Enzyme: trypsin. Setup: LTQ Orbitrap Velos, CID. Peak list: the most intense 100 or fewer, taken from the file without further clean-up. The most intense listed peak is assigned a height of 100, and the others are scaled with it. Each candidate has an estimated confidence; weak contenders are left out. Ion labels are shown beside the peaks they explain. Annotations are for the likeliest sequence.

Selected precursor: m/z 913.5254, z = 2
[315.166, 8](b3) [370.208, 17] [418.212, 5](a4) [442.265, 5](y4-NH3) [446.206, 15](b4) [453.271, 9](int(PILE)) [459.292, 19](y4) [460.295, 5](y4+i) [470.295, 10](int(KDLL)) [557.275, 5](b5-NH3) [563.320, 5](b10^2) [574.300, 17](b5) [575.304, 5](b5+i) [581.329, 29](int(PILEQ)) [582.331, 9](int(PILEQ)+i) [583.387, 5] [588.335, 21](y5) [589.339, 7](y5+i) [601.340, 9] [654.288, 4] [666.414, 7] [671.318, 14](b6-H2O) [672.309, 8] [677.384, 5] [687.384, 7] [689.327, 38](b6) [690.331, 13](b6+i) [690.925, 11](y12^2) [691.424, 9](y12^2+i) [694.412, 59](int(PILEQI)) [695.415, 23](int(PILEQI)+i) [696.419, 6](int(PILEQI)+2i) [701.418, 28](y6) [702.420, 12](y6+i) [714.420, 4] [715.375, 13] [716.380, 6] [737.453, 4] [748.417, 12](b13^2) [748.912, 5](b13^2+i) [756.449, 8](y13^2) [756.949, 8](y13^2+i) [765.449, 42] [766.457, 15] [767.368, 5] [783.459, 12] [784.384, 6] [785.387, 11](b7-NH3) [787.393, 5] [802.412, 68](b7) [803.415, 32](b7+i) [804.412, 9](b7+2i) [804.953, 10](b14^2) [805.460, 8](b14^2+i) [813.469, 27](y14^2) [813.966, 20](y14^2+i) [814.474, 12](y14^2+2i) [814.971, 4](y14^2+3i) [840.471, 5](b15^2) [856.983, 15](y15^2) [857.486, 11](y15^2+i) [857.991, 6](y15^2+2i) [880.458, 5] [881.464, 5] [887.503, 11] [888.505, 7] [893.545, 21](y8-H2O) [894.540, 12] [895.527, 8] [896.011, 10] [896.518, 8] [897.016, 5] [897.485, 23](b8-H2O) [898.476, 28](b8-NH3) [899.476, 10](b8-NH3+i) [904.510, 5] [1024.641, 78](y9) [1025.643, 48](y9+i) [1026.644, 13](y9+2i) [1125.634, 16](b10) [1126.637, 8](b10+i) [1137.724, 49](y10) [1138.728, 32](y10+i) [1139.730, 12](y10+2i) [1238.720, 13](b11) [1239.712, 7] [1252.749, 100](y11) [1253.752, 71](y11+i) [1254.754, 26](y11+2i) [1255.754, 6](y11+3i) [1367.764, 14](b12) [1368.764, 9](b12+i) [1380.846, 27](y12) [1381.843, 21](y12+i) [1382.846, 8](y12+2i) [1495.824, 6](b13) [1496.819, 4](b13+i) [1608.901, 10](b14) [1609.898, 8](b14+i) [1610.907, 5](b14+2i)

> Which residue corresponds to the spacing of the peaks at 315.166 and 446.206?
The observed gap, 131.040, agrees with the residue mass of methionine (M), 131.040.

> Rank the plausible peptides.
{"ISNMKDLLPILEQIAK": 0.99}

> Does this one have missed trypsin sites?
Cleavage did not occur after K5; the total is 1.

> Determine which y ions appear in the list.
y4, y5, y6, y9, y10, y11, y12, y13, y14 and y15.

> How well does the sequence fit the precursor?
The deviation from the calculated m/z of 913.5264 is -1.1 ppm.